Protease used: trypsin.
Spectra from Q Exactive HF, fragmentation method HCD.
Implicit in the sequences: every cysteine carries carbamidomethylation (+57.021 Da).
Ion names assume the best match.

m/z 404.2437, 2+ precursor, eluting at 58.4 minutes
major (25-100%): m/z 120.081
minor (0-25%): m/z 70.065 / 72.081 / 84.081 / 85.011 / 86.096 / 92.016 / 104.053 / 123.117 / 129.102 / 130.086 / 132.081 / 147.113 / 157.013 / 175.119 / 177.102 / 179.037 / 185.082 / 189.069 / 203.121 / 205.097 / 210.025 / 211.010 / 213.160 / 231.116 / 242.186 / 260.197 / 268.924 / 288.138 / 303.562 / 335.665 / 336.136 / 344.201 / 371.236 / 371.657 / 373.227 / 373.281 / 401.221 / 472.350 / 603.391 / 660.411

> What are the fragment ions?
- 147.113: y1 +K
- 260.197: y2 +L
- 373.281: y3 +L
- 472.350: y4 +V
- 603.391: y5 +M
- 660.411: y6 +G
- 205.097: b2 +FG
- 336.136: b3 +M
- 129.102: y1-H2O
- 130.086: y1-NH3
- 242.186: y2-H2O
- 177.102: a2
- 189.069: GM internal
- 203.121: MV-CO internal
- 213.160: VL internal
- 231.116: MV internal
- 288.138: GMV internal
- 344.201: MVL internal
- 401.221: GMVL internal
- 72.081: immonium V
- 84.081: immonium K-NH3
- 86.096: immonium L/I
- 104.053: immonium M
- 120.081: immonium F

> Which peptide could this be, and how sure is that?
FGMVLLK [near certain, 99%]

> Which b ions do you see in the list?
b2 and b3.

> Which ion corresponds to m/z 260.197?
m/z 260.197 is y2: the last 2 residues (LK), charge 1+.

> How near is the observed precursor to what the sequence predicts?
The mass error is +0.5 ppm, as the calculated m/z is 404.2435.

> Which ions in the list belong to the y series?
y1, y2, y3, y4, y5 and y6.